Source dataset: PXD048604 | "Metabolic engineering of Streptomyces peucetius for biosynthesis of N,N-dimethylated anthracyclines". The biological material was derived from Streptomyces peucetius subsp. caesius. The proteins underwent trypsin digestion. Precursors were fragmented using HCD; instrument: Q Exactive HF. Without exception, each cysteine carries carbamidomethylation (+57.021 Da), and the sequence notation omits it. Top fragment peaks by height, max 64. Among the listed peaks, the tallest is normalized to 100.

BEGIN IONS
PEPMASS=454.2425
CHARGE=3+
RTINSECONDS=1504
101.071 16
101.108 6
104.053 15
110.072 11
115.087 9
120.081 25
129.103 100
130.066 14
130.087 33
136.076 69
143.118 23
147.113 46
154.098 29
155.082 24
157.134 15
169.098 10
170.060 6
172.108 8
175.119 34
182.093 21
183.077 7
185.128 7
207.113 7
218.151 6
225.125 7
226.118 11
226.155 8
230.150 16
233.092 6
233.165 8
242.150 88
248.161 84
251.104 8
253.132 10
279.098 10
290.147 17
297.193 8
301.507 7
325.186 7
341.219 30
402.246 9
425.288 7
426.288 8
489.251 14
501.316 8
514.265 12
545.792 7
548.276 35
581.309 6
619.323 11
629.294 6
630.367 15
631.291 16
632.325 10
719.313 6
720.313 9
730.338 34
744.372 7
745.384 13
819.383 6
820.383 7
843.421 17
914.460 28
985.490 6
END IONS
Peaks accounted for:
147.11  y1+
248.16  y2+
489.25  y8++
545.79  y9++
581.31  y10++
129.10  y1-H2O+
130.09  y1-NH3+
230.15  y2-H2O+
182.09  b2-H2O+
183.08  b2-NH3+
253.13  b3-H2O+
548.28  b10-H2O++
101.07  a1+
172.11  a2+
514.27  internal DREL
101.11  imm K
Putative peptide: QAALTDRELDTK
Probability correct: 90%
Other contenders: -
Elemental formula: C56H97N17O22 | Precursor error: +4.6 ppm | Intensity explained: 36% | Bond coverage: 5 of 11 | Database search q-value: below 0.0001 | Observed mass: 1359.706 Da | Stretches of unproven order: Q1-A2, T5-D10